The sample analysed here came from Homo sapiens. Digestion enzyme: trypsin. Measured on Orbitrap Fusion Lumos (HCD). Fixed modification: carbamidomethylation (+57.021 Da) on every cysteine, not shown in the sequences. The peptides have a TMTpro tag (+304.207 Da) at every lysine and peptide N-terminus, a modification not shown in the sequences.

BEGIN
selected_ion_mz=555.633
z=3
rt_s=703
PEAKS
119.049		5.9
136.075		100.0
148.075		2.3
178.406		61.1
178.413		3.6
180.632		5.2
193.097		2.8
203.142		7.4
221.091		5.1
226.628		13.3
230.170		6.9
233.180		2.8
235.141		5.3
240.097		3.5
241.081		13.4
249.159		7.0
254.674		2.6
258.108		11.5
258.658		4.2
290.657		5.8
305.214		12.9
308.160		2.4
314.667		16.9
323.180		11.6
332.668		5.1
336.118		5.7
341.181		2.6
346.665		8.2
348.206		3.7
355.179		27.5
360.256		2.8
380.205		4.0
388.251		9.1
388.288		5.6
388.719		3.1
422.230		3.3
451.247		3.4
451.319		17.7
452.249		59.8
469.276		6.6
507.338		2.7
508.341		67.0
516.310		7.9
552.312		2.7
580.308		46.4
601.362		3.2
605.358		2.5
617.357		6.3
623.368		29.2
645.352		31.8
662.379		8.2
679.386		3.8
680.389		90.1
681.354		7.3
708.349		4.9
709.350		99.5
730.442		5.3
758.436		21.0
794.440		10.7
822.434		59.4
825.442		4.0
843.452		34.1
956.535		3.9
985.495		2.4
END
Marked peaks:
- 451.319: y1 +K
- 508.341: y2 +G
- 254.674: y2^2+
- 623.368: y3 +D
- 680.389: y4 +G
- 843.452: y5 +Y
- 422.230: y5^2+
- 956.535: y6 +L
- 452.249: b1 +M[Oxidation]
- 580.308: b2 +Q
- 709.350: b3 +E
- 822.434: b4 +L
- 985.495: b5 +Y
- 605.358: y3-18
- 662.379: y4-18
- 825.442: y5-18
- 516.310: b2-64
- 645.352: b3-64
- 758.436: b4-64
- 552.312: a2
- 681.354: a3
- 794.440: a4
- 193.097: internal YG-28
- 221.091: internal YG
- 240.097: internal QE-18
- 258.108: internal QE
- 336.118: internal YGD
- 136.075: Imm-Y
- 305.214: whole tag
Possible peptides: {"M[Oxidation]QELYGDGK": "confident, 99%"}
Modified residues: oxidation on M1 | Formula: C60[13C]14H119N13[15N]4O23S | Intensity explained: 73% | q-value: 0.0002 | Protein: 17S U2 SnRNP complex component HTATSF1 (HTATSF1, O43719) | Protein positions: 18-26 | Organism: Homo sapiens | Neutral mass: 1663.877 Da | Residues the ladder does not order: none